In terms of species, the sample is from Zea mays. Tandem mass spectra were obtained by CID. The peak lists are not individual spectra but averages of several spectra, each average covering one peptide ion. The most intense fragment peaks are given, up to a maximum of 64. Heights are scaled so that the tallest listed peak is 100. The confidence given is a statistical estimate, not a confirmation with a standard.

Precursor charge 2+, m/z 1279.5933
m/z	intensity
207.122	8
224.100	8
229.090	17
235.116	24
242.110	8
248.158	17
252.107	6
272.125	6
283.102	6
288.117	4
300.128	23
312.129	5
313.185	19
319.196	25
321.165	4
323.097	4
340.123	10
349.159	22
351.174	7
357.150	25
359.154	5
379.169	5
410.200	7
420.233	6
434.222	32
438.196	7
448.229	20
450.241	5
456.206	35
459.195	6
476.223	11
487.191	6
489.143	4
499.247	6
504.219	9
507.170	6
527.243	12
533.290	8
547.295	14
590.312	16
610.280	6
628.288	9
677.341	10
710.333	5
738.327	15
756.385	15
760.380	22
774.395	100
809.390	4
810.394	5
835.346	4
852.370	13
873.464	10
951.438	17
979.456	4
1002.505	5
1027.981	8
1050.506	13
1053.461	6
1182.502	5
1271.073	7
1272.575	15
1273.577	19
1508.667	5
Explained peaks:
y2	248.158
y3	319.196
y4	434.222
y5	533.290
y6	590.312
y7	677.341
y8	774.395
y9	873.464
y10	1002.505
y14	1508.667
y18++	979.456
y19++	1027.981
b2	229.090
b3	300.128
b4	357.150
b5	504.219
b7	738.327
b8	852.370
b9	951.438
b10	1050.506
y8-H2O	756.385
b3-NH3	283.102
b4-NH3	340.123
b5-NH3	487.191
b8-NH3	835.346
a5	476.223
a7	710.333
precursor-NH3++	1271.073
int(PH-CO)	207.122
int(PSG-H2O)	224.100
int(PH)	235.116
int(PSG)	242.110
int(HN)	252.107
int(GVD)	272.125
int(DAT)	288.117
int(NVV)	313.185
int(PHN)	349.159
int(HNV)	351.174
int(SGVD)	359.154
int(PHNV)	448.229
int(HNVV)	450.241
int(PSGVD)	456.206
int(DEDE)	489.143
int(FDED)	507.170
int(PSGVDA)	527.243
int(PHNVV)	547.295
Rank 1: NNAGFPHNVVFDEDEVPSGVDATK [almost certain]
Formula: C111H164N30O40
Calculated monoisotopic mass: 2557.1721 Da
Explained intensity: 82%
Order not shown by the fragments: F11-D14, T23-K24